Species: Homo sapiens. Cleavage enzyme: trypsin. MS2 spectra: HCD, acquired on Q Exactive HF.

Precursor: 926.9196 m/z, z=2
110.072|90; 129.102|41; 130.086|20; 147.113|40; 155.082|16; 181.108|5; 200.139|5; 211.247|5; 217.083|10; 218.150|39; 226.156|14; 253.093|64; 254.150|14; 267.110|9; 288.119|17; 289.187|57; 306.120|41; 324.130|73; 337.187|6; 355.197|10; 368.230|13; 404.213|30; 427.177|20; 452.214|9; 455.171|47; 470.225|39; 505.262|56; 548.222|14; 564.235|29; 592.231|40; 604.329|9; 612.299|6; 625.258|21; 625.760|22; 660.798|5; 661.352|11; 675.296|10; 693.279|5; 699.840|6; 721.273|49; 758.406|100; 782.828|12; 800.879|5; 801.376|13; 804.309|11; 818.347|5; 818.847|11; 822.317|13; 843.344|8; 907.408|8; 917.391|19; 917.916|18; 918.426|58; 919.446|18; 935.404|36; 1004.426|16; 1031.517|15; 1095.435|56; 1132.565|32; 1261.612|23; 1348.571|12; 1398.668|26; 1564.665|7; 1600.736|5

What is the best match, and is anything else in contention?
HDAMHETLC(+57.02)PGVTDAAK
Match confidence: confident

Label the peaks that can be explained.
m/z 110.072: Imm-H
m/z 129.102: y_1-H2O+
m/z 130.086: y_1-NH3+
m/z 147.113: y_1+
m/z 155.082: internal PG
m/z 200.139: y_2-H2O+
m/z 217.083: internal TD
m/z 218.150: y_2+
m/z 253.093: b_2+
m/z 254.150: internal PGV
m/z 267.110: internal HE
m/z 288.119: internal TDA
m/z 289.187: y_3+
m/z 306.120: b_3-H2O+
m/z 324.130: b_3+
m/z 355.197: internal PGVT
m/z 404.213: y_4+
m/z 427.177: a_4+
m/z 455.171: b_4+
m/z 470.225: internal PGVTD
m/z 505.262: y_5+
m/z 548.222: b_9++
m/z 564.235: a_5+
m/z 592.231: b_5+
m/z 604.329: y_6+
m/z 625.258: b_11++
m/z 625.760: b_11++ 13C
m/z 661.352: y_7+
m/z 693.279: a_6+
m/z 699.840: y_13++
m/z 721.273: b_6+
m/z 758.406: y_8+
m/z 782.828: b_14++
m/z 800.879: y_15++
m/z 804.309: b_7-H2O+
m/z 818.347: b_15++
m/z 822.317: b_7+
m/z 907.408: a_8+
m/z 917.391: b_8-H2O+
m/z 917.916: p-H2O++
m/z 918.426: y_9+
m/z 935.404: b_8+
m/z 1031.517: y_10+
m/z 1095.435: b_9+
m/z 1132.565: y_11+
m/z 1261.612: y_12+
m/z 1348.571: b_12+
m/z 1398.668: y_13+
m/z 1564.665: b_14+
m/z 1600.736: y_15+

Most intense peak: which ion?
mz=758.406; ion=y_8+; description=the last 8 residues (PGVTDAAK), charge 1+